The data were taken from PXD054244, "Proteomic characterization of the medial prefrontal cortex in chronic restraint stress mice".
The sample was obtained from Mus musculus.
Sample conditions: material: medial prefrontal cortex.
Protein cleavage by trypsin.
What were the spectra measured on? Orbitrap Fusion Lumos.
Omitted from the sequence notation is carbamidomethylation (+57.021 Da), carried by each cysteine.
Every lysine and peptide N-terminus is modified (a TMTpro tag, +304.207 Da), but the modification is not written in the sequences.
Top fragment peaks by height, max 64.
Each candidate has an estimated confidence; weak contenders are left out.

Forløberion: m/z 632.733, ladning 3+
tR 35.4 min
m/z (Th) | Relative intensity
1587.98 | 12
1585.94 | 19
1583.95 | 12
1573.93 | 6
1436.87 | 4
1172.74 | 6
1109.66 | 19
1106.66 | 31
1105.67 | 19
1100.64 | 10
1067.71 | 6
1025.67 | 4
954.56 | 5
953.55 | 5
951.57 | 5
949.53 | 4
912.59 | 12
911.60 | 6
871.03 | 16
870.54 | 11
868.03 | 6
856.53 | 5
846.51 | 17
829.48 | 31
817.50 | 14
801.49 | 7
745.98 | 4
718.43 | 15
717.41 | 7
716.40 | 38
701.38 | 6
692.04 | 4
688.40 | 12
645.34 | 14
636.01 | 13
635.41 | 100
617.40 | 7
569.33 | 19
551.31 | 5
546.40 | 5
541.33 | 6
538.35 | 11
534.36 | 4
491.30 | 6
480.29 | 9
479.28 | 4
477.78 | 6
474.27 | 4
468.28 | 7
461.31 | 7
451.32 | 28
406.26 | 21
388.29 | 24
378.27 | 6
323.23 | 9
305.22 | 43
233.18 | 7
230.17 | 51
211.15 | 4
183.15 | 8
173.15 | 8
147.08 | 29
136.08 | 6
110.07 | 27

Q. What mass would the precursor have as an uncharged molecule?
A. Computed: 1895.177 Da. Method: (m/z − 1.00728) × 3.

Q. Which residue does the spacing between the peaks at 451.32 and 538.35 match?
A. Measured gap 87.03 versus residue mass 87.03: a match to serine (S).

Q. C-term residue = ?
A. The residue is lysine (K).

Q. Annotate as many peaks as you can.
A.
  136.08 immonium Y
  305.22 cleaved tag
  378.27 a1
  406.26 b1
  451.32 y1
  534.36 y4^2
  538.35 y2
  541.33 a2
  551.31 b2-18
  569.33 b2
  617.40 y3-18
  635.41 y3
  688.40 a3
  716.40 b3
  801.49 a4
  829.48 b4
  856.53 int(YFLK)
  1067.71 y4

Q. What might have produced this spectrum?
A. {"TYFLKPSK": "secure"}